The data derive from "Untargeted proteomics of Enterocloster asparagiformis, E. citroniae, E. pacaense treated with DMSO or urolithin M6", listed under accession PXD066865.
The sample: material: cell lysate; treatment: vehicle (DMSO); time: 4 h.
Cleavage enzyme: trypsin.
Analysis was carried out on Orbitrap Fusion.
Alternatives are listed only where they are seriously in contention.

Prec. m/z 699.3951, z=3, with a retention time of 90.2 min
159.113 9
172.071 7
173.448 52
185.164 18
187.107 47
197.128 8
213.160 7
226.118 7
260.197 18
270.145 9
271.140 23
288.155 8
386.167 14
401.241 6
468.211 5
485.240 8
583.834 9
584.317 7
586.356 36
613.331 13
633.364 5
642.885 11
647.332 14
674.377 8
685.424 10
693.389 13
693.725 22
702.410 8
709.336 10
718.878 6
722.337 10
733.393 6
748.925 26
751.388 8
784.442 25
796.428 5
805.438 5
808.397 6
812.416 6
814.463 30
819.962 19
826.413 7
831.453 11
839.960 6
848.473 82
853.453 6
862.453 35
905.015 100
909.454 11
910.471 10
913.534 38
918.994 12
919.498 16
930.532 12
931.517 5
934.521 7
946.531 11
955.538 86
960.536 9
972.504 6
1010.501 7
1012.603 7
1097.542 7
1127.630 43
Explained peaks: 260.197 y2, 702.410 y7, 831.453 y8, 930.532 y9, 642.885 y12++, 748.925 y14++, 784.442 y15++, 819.962 y16++, 848.473 y17++, 905.015 y18++, 955.538 y19++, 288.155 b2, 401.241 b3, 812.416 b8, 583.834 b11++, 633.364 b12++, 805.438 b16++, 862.453 b17++, 918.994 b18++, 839.960 y17-NH3++, 946.531 y19-H2O++, 270.145 b2-H2O, 796.428 b16-H2O++, 853.453 b17-H2O++, 159.113 a1, 693.389 p-H2O+++, 693.725 p-NH3+++, 172.071 GN internal, 919.498 b18++ M+1
Matches:
1. K[Carboxymethyl]TLGAAPDRVVVEASGNIIK - 75%
2. another sequence or form - 25%